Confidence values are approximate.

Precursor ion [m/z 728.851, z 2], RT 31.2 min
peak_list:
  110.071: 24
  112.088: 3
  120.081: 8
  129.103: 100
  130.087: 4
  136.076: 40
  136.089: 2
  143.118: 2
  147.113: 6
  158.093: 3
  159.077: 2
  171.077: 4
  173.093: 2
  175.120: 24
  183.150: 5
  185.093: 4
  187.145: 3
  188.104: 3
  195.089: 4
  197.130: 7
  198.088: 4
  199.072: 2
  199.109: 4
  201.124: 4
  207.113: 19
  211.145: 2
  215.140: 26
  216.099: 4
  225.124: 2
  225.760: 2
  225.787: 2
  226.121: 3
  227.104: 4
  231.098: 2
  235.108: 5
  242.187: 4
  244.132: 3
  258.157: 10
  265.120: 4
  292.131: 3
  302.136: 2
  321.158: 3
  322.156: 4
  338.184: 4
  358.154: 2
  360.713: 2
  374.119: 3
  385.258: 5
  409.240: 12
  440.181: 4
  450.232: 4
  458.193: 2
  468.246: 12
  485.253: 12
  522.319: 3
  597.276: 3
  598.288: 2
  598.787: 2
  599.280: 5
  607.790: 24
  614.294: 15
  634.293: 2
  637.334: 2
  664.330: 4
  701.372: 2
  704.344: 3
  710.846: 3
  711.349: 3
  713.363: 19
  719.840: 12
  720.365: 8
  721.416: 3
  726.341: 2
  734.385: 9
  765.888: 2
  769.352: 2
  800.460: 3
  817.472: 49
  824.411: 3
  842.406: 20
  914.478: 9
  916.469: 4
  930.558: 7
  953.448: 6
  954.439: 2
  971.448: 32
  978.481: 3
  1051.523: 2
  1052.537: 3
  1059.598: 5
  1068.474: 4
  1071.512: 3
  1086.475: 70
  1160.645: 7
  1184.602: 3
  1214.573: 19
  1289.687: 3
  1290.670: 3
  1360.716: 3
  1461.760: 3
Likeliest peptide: ELKDEEVEFYR
Confidence in the match: 99%
Other contenders: nothing close
PTMs: none
Chemical formula: C65H97N15O23
Calculated monoisotopic mass: 1455.6882 Da
Neutral mass: 1455.687 Da
Order not shown by the fragments: none
Peak labels: imm(R-NH3) (112.088) | imm(F) (120.081) | imm(Y) (136.076) | y1-NH3 (158.093) | y1 (175.120) | a2 (215.140) | b2-H2O (225.124) | int. LK (242.187) | int. KD (244.132) | y2-NH3 (321.158) | y2 (338.184) | int. DEE (374.119) | int. EFY (440.181) | b4-H2O (468.246) | y3 (485.253) | y9-H2O 2+ (598.787) | y9-NH3 2+ (599.280) | y9 2+ (607.790) | y4 (614.294) | y10 2+ (664.330) | y5 (713.363) | y6 (842.406) | b8-H2O (954.439) | y7 (971.448) | y8-H2O (1068.474) | y8 (1086.475) | y9 (1214.573)

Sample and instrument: The protease here was trypsin. For these spectra the fragmentation method was HCD.